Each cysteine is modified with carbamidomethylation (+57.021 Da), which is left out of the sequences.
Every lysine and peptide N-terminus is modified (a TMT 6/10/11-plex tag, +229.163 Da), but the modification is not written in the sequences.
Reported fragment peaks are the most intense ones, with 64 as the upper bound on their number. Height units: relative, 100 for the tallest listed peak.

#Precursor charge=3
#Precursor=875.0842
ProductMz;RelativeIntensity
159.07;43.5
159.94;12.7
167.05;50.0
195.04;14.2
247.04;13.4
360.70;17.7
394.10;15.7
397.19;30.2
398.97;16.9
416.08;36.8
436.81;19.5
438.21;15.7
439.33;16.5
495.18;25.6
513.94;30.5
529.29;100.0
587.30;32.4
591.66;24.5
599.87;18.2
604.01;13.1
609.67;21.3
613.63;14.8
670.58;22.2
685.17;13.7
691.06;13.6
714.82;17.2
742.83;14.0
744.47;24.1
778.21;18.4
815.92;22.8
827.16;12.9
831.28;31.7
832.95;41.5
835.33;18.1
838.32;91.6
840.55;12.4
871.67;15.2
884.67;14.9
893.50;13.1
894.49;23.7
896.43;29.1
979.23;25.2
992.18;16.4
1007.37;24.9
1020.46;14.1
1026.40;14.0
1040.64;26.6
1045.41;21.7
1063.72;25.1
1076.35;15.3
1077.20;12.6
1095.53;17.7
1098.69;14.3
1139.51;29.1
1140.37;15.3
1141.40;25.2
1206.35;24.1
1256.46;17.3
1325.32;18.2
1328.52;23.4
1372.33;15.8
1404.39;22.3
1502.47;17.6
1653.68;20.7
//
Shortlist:
1. S(+79.97)FSTGSDLGHWVTTPPDIPGSR	60%
2. SFS(+79.97)TGSDLGHWVTTPPDIPGSR	15%
3. SFSTGS(+79.97)DLGHWVTTPPDIPGSR	15%
Too few site-determining ions to place the modification firmly.
Protein: Mitochondrial outer membrane protein SLC25A46 (SLC25A46, Q96AG3); Location: 32-53; Precursor neutral mass: 2622.231 Da
Fragment matches (top candidate): 416.08 y4; 529.29 y5; 838.32 y8; 1139.51 y11; 397.19 b1; 742.83 b11++; 778.21 b6-H3PO4; 1095.53 b18-H2O++; 1076.35 a8; 893.50 b14++ or b7-H3PO4; 1040.64 y10 or y20++; 159.07 Imm-W; 1140.37 y11 M+1

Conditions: The analysed material came from Homo sapiens. The study asks how the liver proteome and phosphoproteome change when chronic hepatitis C is treated with direct-acting antivirals. Paired liver biopsies from 8 patients, taken before and immediately after treatment, were TMT-labelled and analysed for global proteins and phosphopeptides. Experimental condition: material: liver biopsy; clinical group: chronic hepatitis C virus infection; treatment: before and after direct-acting antiviral therapy mixed in TMT plex. Data acquired on Orbitrap Fusion. Fragments were measured at unit resolution, so match them within 0.5 m/z.